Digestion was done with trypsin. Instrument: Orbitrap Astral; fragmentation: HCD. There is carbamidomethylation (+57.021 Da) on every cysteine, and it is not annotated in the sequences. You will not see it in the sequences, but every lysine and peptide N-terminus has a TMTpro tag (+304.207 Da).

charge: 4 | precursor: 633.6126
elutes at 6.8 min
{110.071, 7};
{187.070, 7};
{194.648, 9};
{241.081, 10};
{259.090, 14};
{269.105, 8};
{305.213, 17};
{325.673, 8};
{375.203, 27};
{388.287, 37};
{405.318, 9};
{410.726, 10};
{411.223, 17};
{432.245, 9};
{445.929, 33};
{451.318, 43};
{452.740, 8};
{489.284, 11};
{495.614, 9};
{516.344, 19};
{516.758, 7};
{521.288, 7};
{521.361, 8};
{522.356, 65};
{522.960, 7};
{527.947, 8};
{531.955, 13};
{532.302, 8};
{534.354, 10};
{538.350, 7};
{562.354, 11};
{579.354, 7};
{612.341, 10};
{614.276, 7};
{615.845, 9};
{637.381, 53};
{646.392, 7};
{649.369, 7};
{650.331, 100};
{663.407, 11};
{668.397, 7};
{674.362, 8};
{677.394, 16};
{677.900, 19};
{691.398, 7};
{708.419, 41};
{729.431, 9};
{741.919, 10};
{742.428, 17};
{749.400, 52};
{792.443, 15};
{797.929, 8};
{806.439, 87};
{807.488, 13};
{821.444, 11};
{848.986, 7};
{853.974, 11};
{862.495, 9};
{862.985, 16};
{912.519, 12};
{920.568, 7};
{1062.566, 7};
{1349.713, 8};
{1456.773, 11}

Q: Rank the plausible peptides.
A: SEEVATKEELVADAK (almost certain, 99%)

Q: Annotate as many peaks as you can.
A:
451.318	y1+
522.356	y2+
637.381	y3+
708.419	y4+
807.488	y5+
920.568	y6+
521.288	b2+
650.331	b3+
749.400	b4+
677.394	b7++
741.919	b8++
806.439	b9++
862.985	b10++
912.519	b11++
691.398	y4-NH3+
668.397	b7-H2O++
797.929	b9-NH3++
853.974	b10-H2O++
187.070	int(AD)
241.081	int(EE-H2O)
259.090	int(EE)
516.344	int(TK-H2O)
534.354	int(TK)
562.354	int(KE)
792.443	int(TKEE)
305.213	cleaved tag
677.900	b7++ isotope